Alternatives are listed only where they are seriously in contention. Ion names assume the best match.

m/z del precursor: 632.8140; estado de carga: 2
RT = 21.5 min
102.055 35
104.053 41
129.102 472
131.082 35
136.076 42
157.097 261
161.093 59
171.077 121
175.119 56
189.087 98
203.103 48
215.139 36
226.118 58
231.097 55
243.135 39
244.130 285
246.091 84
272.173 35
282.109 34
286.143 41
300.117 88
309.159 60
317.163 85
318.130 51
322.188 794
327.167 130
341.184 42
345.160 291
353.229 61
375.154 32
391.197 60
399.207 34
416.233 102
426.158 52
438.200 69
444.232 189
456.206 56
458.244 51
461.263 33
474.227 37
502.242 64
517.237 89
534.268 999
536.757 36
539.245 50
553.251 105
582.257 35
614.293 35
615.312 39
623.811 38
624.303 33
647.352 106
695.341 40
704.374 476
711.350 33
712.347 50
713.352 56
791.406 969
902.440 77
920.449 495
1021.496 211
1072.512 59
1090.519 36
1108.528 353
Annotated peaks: 175.119: y1, 322.188: y2, 534.268: y4, 647.352: y5, 704.374: y6, 791.406: y7, 920.449: y8, 1021.496: y9, 1108.528: y10, 157.097: b2, 244.130: b3, 517.237: y4-NH3, 902.440: y8-H2O, 502.242: y9-H2O^2, 226.118: b3-H2O, 327.167: b4-H2O, 456.206: b5-H2O, 713.352: b8-H2O, 129.102: a2, 623.811: prec-H2O^2, 624.303: prec-NH3^2, 161.093: internal ST-CO, 171.077: internal ST-H2O, 189.087: internal ST, 203.103: internal TE-CO, 231.097: internal TE, 300.117: internal STE-H2O, 318.130: internal STE, 375.154: internal TESG, 102.055: immonium E
Plausible peptides:
1. GVSTESGIPDFR	0.99
Precursor error: +3.1 ppm
Matched intensity: 76%
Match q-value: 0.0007
Measured neutral mass: 1263.613 Da
Peptide ends: one end was not made by the enzyme
Order not shown by the fragments: G1-V2, P9-D10

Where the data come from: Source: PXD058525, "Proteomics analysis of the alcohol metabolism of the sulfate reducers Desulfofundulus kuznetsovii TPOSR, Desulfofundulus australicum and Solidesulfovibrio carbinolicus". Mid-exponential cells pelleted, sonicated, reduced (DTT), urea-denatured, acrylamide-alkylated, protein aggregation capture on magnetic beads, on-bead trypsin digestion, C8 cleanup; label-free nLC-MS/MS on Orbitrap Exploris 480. Experimental condition: organism: Desulfofundulus kuznetsovii; strain: TPOSR; material: cells; genotype: wild type; treatment: electron donor: butanol; dose: 5 mM; medium: sulfate basal medium with cobalt and vitamin B12; time: mid-exponential phase; setting: 55 °C. Protease used: trypsin. Spectra were recorded on Orbitrap Exploris 480 using HCD fragmentation.